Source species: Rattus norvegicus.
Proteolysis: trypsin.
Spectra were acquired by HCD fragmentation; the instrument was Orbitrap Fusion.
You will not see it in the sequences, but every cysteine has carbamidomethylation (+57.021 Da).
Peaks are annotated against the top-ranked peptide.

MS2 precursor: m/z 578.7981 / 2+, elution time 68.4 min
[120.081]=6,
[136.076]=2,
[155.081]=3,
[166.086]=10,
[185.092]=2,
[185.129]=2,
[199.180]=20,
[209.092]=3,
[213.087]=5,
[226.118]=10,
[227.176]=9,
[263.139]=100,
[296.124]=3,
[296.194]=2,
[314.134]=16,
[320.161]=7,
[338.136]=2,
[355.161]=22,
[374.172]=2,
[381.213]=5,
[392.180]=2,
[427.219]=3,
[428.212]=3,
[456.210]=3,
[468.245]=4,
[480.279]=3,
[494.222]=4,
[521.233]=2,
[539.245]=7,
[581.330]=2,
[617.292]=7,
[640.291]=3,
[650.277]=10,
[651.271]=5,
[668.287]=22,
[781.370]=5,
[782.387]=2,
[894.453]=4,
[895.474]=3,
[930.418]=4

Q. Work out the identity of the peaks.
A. 120.081 -> F immonium; 166.086 -> y1; 185.092 -> int(PD-CO); 199.180 -> a2; 213.087 -> int(PD); 226.118 -> int(PQ); 227.176 -> b2; 263.139 -> y2; 296.124 -> int(PDT-H2O); 314.134 -> int(PDT); 355.161 -> int(PQE); 374.172 -> y3-H2O; 392.180 -> y3; 427.219 -> int(LPDT); 456.210 -> int(TPQE); 539.245 -> int(PDTPQ); 617.292 -> y5; 668.287 -> int(PDTPQE); 894.453 -> b8; 930.418 -> y8

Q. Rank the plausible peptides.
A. ILPDTPQEPF, probability 0.99

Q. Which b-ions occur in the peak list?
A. b2 and b8.

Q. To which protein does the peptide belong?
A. Collagen alpha-1(XIV) chain (Col14a1, A6HRH1), residues 1292 to 1301; it is shared, with other genes numbering 1.